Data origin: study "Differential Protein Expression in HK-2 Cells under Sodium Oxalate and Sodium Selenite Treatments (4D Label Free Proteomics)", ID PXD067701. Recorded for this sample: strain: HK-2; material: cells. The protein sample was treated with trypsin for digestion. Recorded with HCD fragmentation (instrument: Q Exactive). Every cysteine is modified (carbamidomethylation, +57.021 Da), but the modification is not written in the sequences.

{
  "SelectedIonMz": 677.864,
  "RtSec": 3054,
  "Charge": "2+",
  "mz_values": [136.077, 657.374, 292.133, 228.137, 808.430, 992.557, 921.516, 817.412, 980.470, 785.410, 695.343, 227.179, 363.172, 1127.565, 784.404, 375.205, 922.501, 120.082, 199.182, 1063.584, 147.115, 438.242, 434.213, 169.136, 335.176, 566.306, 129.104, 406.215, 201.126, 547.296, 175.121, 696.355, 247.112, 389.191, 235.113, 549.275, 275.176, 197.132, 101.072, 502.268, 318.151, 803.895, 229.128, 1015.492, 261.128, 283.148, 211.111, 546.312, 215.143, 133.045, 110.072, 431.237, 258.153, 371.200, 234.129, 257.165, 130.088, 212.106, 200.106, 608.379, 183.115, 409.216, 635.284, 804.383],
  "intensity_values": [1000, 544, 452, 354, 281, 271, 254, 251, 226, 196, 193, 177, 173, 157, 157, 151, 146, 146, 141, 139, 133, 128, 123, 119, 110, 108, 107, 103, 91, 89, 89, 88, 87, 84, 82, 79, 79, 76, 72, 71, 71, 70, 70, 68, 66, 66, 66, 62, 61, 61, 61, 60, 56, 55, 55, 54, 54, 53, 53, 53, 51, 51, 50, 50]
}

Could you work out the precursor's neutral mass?
That works out to 1353.713 Da: (m/z − 1.00728) × 2.

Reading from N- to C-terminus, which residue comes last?
Lysine, K.

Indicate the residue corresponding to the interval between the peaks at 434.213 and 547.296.
Spacing 113.083 -> leucine or isoleucine (L/I), residue mass 113.084.

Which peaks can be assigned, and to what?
{"101.072": "a2", "129.104": "y1-H2O", "130.088": "y1-NH3", "136.077": "immonium Y", "147.115": "y1", "257.165": "y2-H2O", "258.153": "y2-NH3", "275.176": "y2", "292.133": "b3", "335.176": "a4", "363.172": "b4", "371.200": "int LEQ", "406.215": "a5", "434.213": "b5", "438.242": "y3", "547.296": "b6", "549.275": "y4-NH3", "566.306": "y4", "695.343": "y5", "808.430": "y6", "921.516": "y7", "992.557": "y8", "1063.584": "y9"}

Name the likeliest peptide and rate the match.
- AGYAALLEQYQK (99%)

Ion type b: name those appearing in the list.
b3, b4, b5 and b6.

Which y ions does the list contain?
y1, y2, y3, y4, y5, y6, y7, y8 and y9.

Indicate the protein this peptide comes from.
Alpha-soluble NSF attachment protein (NAPA, P54920), residues 169 to 180.